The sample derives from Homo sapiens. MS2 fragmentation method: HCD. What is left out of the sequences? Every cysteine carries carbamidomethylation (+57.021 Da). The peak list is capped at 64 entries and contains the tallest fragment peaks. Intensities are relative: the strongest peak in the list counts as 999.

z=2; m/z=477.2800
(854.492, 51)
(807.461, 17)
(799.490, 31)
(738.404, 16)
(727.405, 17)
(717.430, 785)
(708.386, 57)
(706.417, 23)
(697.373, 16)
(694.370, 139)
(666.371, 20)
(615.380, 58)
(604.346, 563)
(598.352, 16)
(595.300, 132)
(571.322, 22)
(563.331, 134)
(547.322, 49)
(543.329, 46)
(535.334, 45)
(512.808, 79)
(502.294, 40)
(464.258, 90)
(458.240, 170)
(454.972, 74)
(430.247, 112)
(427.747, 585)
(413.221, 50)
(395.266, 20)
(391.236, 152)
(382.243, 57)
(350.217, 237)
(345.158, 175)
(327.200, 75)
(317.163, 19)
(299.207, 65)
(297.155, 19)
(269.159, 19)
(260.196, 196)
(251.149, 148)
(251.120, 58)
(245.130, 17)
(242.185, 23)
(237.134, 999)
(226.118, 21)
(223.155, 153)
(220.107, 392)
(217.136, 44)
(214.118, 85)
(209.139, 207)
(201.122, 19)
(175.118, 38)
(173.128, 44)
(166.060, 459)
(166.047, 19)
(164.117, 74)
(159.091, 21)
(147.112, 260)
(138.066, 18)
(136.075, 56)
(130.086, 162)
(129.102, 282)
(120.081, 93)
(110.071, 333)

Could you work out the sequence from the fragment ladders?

Neutral precursor mass: 952.545 Da, from m/z 477.2800 at charge 2+.

y ions, from the C-terminus, starting at water plus a proton (19.018):
y1 147.112: +128.094 = K
y2 260.196: +113.084 = L/I
y3 391.236: +131.040 = M
y ion 547.322: +156.086 = perhaps R, or G + V (order unknown)
y ion 604.346: +57.024 = G
y ion 717.430: +113.084 = L/I
y ion 854.492: +137.062 = H
Between the last y ion and the whole peptide (MH+): 99.06 = V

Stepping through the b ions from the N-terminus, beginning from a proton (1.007):
b2 237.134: +236.127 = perhaps H + V (order unknown)
b3 350.217: +113.083 = L/I
b ion 464.258: +114.041 = a mass that would fit N, or G + G
b ion 563.331: +99.073 = V
b ion 694.370: +131.039 = M
Between the last b ion and the whole peptide (MH+ - H2O): 241.17 = perhaps K + L/I (order unknown)

Across the two ladders, b 464.258 to the complement of y 547.322: 57.02 = G

The peptide VHIGGVMLK is the match, with a theoretical mass of 952.553 Da. Telling L from I takes more than these masses.

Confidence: 0.90
Annotated peaks: Imm-H (110.071), y1-H2O (129.102), y1-NH3 (130.086), y1 (147.112), a2 (209.139), GGV internal (214.118), ML-CO internal (217.136), HI-CO internal (223.155), b2 (237.134), y2-H2O (242.185), ML internal (245.130), HI internal (251.149), y2 (260.196), IGGV internal (327.200), GGVM internal (345.158), b3 (350.217), y3 (391.236), y8++ (427.747), b5 (464.258), a6 (535.334), y5 (547.322), b6 (563.331), y6 (604.346), a7 (666.371), b7 (694.370), y7 (717.430), y8 (854.492)